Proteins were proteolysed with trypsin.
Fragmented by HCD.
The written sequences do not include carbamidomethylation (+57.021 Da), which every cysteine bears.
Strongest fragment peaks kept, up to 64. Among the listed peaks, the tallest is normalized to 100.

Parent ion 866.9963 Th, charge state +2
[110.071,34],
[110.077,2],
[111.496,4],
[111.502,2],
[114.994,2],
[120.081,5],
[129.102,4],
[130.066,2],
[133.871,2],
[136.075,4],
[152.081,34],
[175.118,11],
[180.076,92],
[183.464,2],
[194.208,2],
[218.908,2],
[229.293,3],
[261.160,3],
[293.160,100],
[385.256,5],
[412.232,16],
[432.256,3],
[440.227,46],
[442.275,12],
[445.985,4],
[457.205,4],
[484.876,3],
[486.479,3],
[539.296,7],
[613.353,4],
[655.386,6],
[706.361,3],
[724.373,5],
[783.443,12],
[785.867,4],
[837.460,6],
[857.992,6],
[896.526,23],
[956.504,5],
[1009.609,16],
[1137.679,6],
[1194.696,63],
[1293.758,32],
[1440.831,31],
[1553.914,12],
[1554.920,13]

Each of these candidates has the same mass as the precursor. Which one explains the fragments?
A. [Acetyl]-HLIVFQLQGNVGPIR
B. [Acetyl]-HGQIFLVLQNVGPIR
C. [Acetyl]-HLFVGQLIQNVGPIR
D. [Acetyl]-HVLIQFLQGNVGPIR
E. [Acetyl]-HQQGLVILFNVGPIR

Candidate C: [Acetyl]-HLFVGQLIQNVGPIR.

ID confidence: very high, 99%
Annotated peaks: 175.118 (y1 +R) | 385.256 (y3 +PI) | 442.275 (y4 +G) | 655.386 (y6 +NV) | 783.443 (y7 +Q) | 896.526 (y8 +I) | 1009.609 (y9 +L) | 1137.679 (y10 +Q) | 1194.696 (y11 +G) | 1293.758 (y12 +V) | 1440.831 (y13 +F) | 1553.914 (y14 +L) | 180.076 (b1 +[Acetyl]-H) | 293.160 (b2 +L) | 440.227 (b3 +F) | 539.296 (b4 +V) | 724.373 (b6 +GQ) | 837.460 (b7 +L) | 706.361 (b6-H2O) | 152.081 (a1) | 412.232 (a3) | 857.992 (prec-H2O++) | 261.160 (int LF) | 110.071 (Imm-H) | 120.081 (Imm-F) | 1554.920 (y14 iso1)